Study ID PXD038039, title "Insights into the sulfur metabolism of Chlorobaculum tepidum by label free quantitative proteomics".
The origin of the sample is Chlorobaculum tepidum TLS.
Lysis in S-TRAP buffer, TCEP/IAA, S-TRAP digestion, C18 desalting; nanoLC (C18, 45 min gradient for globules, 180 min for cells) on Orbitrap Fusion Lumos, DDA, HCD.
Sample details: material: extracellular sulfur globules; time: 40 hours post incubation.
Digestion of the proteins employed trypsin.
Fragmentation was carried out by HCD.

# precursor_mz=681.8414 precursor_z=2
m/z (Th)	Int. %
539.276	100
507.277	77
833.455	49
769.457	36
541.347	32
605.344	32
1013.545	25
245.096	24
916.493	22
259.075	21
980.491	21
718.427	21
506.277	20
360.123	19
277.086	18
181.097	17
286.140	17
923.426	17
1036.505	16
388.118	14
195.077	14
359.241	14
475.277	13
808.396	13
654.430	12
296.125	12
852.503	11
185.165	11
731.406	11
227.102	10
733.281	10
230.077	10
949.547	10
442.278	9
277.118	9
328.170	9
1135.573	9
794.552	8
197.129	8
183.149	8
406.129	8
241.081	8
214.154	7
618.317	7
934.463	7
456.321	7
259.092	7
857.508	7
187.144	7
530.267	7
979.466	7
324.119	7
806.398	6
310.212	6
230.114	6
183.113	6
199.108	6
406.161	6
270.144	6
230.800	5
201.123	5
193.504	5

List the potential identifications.
LGDPM(+15.99)DIVM(+15.99)AIR, 0.99

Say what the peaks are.
359.241  y3
506.277  y4
605.344  y5
718.427  y6
833.455  y7
980.491  y8
539.276  y9++
286.140  b3
442.278  y4-CH4SO
541.347  y5-CH4SO
654.430  y6-CH4SO
769.457  y7-CH4SO
916.493  y8-CH4SO
1013.545  y9-CH4SO
507.277  y9-CH4SO++
530.267  y9-H2O++
360.123  DPM(+15.99) internal

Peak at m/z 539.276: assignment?
The identity of the m/z 539.276 peak is y9++: the last 9 residues (PMDIVMAIR), charge 2+.

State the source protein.
3-oxoacyl-(Acyl-carrier-protein) reductase, putative (CT1766, Q8KBM0), residues 212 to 223.

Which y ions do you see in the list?
y3, y4, y5, y6, y7, y8 and y9.